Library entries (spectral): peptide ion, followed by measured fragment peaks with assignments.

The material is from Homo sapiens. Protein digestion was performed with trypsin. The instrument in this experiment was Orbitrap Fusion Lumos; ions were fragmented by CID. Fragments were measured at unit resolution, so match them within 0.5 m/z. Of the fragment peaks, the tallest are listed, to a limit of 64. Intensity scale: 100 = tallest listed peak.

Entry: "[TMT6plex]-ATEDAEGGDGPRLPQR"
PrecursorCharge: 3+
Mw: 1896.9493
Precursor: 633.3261
Mz: [383.3,395.0,400.2,403.8,412.5,424.2,513.3,514.3,518.1,526.8,527.4,531.2,568.3,601.5,612.5,618.1,618.9,621.4,622.3,627.1,627.8,646.3,647.3,649.3,650.3,667.3,684.6,693.5,717.4,736.0,749.6,750.4,799.3,800.0,806.5,807.5,823.4,835.3,846.3,847.4,848.6,862.6,863.3,864.1,870.8,871.6,872.4,873.1,903.3,1075.4,1076.4,1077.5]
I: [1.5,1.3,4.5,5.7,100.0,1.1,3.5,1.3,1.2,10.0,6.7,2.1,1.2,5.6,2.4,1.6,2.9,1.8,1.1,11.5,1.7,14.1,4.3,3.9,1.2,1.1,2.7,2.9,3.1,2.0,3.5,2.6,1.6,2.0,1.9,1.2,1.5,2.4,7.7,3.5,3.2,14.0,2.1,1.4,3.3,8.7,4.4,1.3,1.1,31.9,15.3,2.1]
assignment: [null,null,"y(3)+",null,"y(7)++ or y(12)-H2O+++",null,null,null,null,"y(10)++",null,"b(3)+",null,null,null,null,null,null,null,"y(12)++",null,"b(4)+","b(4)+ M+1",null,null,null,null,"b(12)++","b(5)+",null,null,null,null,null,null,null,null,null,"b(6)+","b(6)+ M+1",null,"b(15)++",null,null,null,null,null,null,null,"b(9)+","b(9)+ M+1",null]
Confidence: almost certain, 99%